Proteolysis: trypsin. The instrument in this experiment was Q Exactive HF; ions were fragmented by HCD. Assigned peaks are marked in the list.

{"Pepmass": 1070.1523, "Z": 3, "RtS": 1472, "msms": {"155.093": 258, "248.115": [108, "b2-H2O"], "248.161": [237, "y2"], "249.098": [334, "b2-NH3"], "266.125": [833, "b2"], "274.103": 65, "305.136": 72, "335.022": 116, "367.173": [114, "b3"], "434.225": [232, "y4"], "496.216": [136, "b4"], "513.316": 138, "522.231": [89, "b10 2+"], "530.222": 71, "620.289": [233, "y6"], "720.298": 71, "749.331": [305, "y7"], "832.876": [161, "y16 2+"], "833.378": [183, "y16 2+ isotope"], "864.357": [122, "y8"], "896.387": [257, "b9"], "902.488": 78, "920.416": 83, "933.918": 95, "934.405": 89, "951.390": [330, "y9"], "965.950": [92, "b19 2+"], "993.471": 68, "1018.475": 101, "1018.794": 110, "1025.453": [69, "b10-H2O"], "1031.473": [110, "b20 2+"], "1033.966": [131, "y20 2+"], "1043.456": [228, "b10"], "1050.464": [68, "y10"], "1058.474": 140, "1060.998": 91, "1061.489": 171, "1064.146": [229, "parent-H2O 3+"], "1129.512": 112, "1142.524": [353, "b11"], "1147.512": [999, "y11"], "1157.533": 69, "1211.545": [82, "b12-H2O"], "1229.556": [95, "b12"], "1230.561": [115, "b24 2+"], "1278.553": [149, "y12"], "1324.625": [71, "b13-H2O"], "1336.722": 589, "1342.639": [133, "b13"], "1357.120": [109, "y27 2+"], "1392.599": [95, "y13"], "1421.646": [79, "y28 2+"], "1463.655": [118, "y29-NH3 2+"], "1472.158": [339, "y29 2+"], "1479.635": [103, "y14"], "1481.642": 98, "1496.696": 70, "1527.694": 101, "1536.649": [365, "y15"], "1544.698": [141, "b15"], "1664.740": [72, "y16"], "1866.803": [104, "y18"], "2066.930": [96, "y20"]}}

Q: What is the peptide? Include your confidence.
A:
1. HQTEGGGTQFVSLSDKGSNMPVSDEGEGETK - 99%

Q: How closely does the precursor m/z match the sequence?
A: The expected m/z is 1070.1494, making the error +2.8 ppm.